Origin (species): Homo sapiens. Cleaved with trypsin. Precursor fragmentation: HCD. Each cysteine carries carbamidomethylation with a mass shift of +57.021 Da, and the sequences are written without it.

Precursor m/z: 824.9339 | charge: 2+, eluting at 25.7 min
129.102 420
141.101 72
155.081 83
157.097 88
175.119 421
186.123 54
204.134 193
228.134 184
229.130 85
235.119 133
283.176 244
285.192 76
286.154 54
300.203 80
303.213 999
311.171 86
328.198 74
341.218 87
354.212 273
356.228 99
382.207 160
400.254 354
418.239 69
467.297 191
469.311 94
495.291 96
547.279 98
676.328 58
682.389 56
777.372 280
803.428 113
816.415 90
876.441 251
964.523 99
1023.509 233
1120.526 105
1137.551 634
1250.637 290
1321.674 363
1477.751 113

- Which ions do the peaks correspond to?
  y2 (303.21), y9 (1137.55), y1 (175.12), internal GV-CO (129.10), y11 (1321.67), y10 (1250.64), y6 (777.37), y7 (876.44), y8 (1023.51), internal IN (228.13), b4-NH3 (382.21), y13 (1477.75), y9-NH3 (1120.53), y4 (547.28), b5-NH3 (495.29), p-NH3 2+ (816.42), internal GV (157.10), internal GVAI (341.22), b3-NH3 (311.17), b2 (229.13), a3 (300.20), b3 (328.20), y3 (418.24), y5 (676.33)

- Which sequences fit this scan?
  [+43.0058]-KGVAINFVTEEDKR
Confidence in the match: 0.99